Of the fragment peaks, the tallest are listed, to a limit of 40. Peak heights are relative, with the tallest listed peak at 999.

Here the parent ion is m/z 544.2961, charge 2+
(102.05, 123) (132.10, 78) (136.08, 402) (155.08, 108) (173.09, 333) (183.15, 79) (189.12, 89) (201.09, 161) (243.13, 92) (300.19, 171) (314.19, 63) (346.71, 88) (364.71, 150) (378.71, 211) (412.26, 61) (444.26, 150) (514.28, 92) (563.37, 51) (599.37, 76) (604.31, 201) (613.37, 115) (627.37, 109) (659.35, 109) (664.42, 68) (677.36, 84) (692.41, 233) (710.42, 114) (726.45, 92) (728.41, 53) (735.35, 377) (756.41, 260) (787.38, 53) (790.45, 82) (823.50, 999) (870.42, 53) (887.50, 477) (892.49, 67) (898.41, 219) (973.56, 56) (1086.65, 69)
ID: AEPIRM[Oxidation]LEI (99%)
Modified residues: oxidation on M6
Molecular formula: C47H82N12O15S
Mass error: +3.0 ppm
Backbone bonds with an ion: 4 of 8
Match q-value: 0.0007
Organism: Homo sapiens
Precursor neutral mass: 1086.578 Da
Peak assignments: y1 at 132.10, y5 at 677.36, y6 at 790.45, y7 at 887.50, y7^2 at 444.26, b2 at 201.09, y2-H2O at 243.13, y5-CH4SO at 613.37, y5-H2O at 659.35, y6-CH4SO at 726.45, y7-CH4SO at 823.50, y7-CH4SO^2 at 412.26, b8-CH4SO at 892.49, a2 at 173.09, PIRM[Oxidation] internal at 514.28, PIRM[Oxidation]L internal at 627.37, PIRM[Oxidation]LE internal at 756.41, Imm-E at 102.05

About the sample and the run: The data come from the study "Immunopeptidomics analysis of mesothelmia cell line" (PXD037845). The sample was taken from Homo sapiens. The peptides were analyzed without enzymatic digestion. The data come from Orbitrap Fusion.